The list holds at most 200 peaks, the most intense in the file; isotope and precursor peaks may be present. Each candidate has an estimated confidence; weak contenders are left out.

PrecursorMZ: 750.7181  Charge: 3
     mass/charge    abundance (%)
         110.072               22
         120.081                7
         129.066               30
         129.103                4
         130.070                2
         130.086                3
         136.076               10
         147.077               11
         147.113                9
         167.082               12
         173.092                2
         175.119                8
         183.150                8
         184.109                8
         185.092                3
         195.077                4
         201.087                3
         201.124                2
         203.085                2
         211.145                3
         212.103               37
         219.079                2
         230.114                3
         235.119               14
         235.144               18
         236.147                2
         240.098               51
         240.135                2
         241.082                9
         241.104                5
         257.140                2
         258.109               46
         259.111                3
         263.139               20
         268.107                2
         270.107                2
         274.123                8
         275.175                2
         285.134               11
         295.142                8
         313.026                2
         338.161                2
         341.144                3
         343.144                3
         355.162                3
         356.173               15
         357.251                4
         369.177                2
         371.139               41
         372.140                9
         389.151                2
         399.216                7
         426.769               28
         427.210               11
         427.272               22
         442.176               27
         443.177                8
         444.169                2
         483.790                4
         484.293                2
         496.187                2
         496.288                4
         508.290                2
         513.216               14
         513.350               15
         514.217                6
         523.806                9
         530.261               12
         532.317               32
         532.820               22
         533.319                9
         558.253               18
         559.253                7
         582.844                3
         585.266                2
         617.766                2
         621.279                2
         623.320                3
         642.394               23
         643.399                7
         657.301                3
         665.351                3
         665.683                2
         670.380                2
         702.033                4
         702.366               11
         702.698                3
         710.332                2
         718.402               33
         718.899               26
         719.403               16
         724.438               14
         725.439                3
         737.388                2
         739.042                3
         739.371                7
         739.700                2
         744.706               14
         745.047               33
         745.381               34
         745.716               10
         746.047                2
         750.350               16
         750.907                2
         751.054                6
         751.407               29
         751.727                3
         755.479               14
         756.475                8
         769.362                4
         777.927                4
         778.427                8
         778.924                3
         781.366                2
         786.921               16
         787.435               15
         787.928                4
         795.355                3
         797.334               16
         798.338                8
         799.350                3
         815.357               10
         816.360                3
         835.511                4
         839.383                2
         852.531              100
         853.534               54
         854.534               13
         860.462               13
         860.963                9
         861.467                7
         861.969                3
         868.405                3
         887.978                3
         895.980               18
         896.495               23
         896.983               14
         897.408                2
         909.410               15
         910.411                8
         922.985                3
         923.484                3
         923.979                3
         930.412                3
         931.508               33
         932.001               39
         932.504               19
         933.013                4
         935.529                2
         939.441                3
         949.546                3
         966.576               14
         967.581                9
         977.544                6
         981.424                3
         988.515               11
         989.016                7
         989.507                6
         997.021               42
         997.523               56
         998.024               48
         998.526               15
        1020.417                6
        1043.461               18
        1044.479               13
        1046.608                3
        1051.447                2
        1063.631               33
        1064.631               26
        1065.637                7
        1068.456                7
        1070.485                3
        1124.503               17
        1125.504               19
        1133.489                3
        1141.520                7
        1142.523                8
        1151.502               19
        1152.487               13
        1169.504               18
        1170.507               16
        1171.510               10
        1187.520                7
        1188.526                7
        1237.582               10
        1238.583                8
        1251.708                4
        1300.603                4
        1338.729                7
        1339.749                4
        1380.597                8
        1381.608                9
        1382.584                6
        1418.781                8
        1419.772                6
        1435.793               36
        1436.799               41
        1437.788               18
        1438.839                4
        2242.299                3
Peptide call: EQMAAFHPSSTPNPLERPIK
Confidence in the match: very high
Competing matches: none
Formula: C99H156N28O30S | Theoretical neutral mass: 2249.1263 Da | Bonds covered: 17 of 19 | Species: Homo sapiens | Observed mass: 2249.132 Da
Explained peaks: 110.072 is imm(H) | 120.081 is imm(F) | 129.103 is y1-H2O | 130.086 is y1-NH3 | 147.113 is y1 | 167.082 is PS-H2O internal | 183.150 is PL-CO internal | 184.109 is PN-CO internal | 185.092 is PS internal | 203.085 is MA internal | 211.145 is PL internal | 212.103 is PN internal | 230.114 is a2 | 235.119 is HP internal | 240.098 is b2-H2O | 241.082 is b2-NH3 | 241.104 is b2-H2O iso1 | 257.140 is FH-CO internal | 258.109 is b2 | 259.111 is b2 iso1 | 274.123 is MAA internal | 285.134 is FH internal | 356.173 is AFH internal | 357.251 is y3 | 371.139 is b3-H2O | 372.140 is b3-H2O iso1 | 389.151 is b3 | 426.769 is y7++ | 427.210 is AAFH internal | 427.272 is y7++ iso1 | 442.176 is b4-H2O | 443.177 is b4-H2O iso1 | 483.790 is y8++ | 484.293 is y8++ iso1 | 496.288 is PLER internal | 513.216 is b5-H2O | 513.350 is y4 | 514.217 is b5-H2O iso1 | 523.806 is y9-NH3++ | 532.317 is y9++ | 532.820 is y9++ iso1 | 533.319 is y9++ iso2 | 582.844 is y10++ | 642.394 is y5 | 643.399 is y5 iso1 | 718.402 is y13++ | 718.899 is y13++ iso1 | 719.403 is y13++ iso2 | 744.706 is precursor-H2O+++ | 745.047 is precursor-NH3+++ | 745.381 is precursor-NH3+++ iso1 | 745.716 is precursor-NH3+++ iso2 | 746.047 is precursor-NH3+++ iso3 | 755.479 is y6 | 756.475 is y6 iso1 | 777.927 is y14-H2O++ | 778.427 is y14-NH3++ | 778.924 is y14-NH3++ iso1 | 786.921 is y14++ | 797.334 is b7-H2O | 798.338 is b7-H2O iso1 | 815.357 is b7 | 816.360 is b7 iso1 | 835.511 is y7-NH3 | 852.531 is y7 | 853.534 is y7 iso1 | 854.534 is y7 iso2 | 860.462 is y15++ | 860.963 is y15++ iso1 | 861.467 is y15++ iso2 | 861.969 is y15++ iso3 | 895.980 is y16++ | 922.985 is y17-NH3++ | 923.484 is y17-NH3++ iso1 | 923.979 is y17-NH3++ iso2 | 931.508 is y17++ | 932.001 is y17++ iso1 | 932.504 is y17++ iso2 | 933.013 is y17++ iso3 | 949.546 is y8-NH3 | 966.576 is y8 | 967.581 is y8 iso1 | 981.424 is b9-H2O | 988.515 is y18-NH3++ | 989.016 is y18-NH3++ iso1 | 997.021 is y18++ | 997.523 is y18++ iso1 | 998.024 is y18++ iso2 | 998.526 is y18++ iso3 | 1046.608 is y9-NH3 | 1063.631 is y9 | 1064.631 is y9 iso1 | 1065.637 is y9 iso2 | 1068.456 is b10-H2O | 1169.504 is b11-H2O | 1170.507 is b11-H2O iso1 | 1171.510 is b11-H2O iso2 | 1187.520 is b11 | 1188.526 is b11 iso1 | 1251.708 is y11 | 1338.729 is y12 | 1380.597 is b13-H2O | 1381.608 is b13-H2O iso1 | 1418.781 is y13-NH3 | 1419.772 is y13-NH3 iso1 | 1435.793 is y13 | 1436.799 is y13 iso1

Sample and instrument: The analysed material came from Homo sapiens. Which fragmentation method? HCD.